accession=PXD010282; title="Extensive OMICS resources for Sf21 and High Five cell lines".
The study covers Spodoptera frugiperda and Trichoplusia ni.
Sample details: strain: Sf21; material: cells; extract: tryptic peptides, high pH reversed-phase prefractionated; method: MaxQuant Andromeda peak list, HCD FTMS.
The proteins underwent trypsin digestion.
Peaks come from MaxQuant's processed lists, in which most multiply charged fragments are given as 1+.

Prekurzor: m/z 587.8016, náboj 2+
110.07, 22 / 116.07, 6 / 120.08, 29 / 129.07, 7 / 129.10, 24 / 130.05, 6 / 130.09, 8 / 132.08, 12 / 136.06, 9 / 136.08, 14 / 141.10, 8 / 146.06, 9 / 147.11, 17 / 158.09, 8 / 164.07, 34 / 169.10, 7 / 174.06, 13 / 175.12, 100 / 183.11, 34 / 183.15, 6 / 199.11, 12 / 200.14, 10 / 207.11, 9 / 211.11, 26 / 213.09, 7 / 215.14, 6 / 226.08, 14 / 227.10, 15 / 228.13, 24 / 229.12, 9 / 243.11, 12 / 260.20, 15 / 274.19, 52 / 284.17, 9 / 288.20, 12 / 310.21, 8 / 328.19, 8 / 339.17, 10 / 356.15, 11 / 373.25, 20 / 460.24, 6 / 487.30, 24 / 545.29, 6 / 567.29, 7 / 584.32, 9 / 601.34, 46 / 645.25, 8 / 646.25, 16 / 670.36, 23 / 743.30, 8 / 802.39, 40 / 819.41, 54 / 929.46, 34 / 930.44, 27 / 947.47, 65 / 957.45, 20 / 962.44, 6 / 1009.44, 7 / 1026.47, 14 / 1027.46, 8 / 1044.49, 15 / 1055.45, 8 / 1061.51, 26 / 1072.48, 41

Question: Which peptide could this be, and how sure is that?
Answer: LNQW(+31.99)NNVVR
Certainty: 0.90

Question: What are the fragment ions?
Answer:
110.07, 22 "?" / 116.07, 6 "?" / 120.08, 29 "?" / 129.07, 7 "?" / 129.10, 24 "?" / 130.05, 6 "?" / 130.09, 8 "?" / 132.08, 12 "?" / 136.06, 9 "?" / 136.08, 14 "?" / 141.10, 8 "?" / 146.06, 9 "?" / 147.11, 17 "?" / 158.09, 8 "y1-NH3" / 164.07, 34 "?" / 169.10, 7 "?" / 174.06, 13 "?" / 175.12, 100 "y1" / 183.11, 34 "?" / 183.15, 6 "?" / 199.11, 12 "?" / 200.14, 10 "a2" / 207.11, 9 "?" / 211.11, 26 "b2-NH3" / 213.09, 7 "?" / 215.14, 6 "?" / 226.08, 14 "?" / 227.10, 15 "?" / 228.13, 24 "b2" / 229.12, 9 "?" / 243.11, 12 "internal NQ" / 260.20, 15 "?" / 274.19, 52 "y2" / 284.17, 9 "?" / 288.20, 12 "?" / 310.21, 8 "?" / 328.19, 8 "?" / 339.17, 10 "b3-NH3" / 356.15, 11 "?" / 373.25, 20 "y3" / 460.24, 6 "?" / 487.30, 24 "y4" / 545.29, 6 "?" / 567.29, 7 "?" / 584.32, 9 "y5-NH3" / 601.34, 46 "y5" / 645.25, 8 "?" / 646.25, 16 "?" / 670.36, 23 "?" / 743.30, 8 "?" / 802.39, 40 "y6-NH3" / 819.41, 54 "y6" / 929.46, 34 "?" / 930.44, 27 "y7-NH3" / 947.47, 65 "y7" / 957.45, 20 "?" / 962.44, 6 "?" / 1009.44, 7 "?" / 1026.47, 14 "?" / 1027.46, 8 "?" / 1044.49, 15 "y8-NH3" / 1055.45, 8 "?" / 1061.51, 26 "y8" / 1072.48, 41 "?"

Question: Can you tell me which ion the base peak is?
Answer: The peak at m/z 175.12 is assigned to y1, which represents the last residue (R), charge 1+.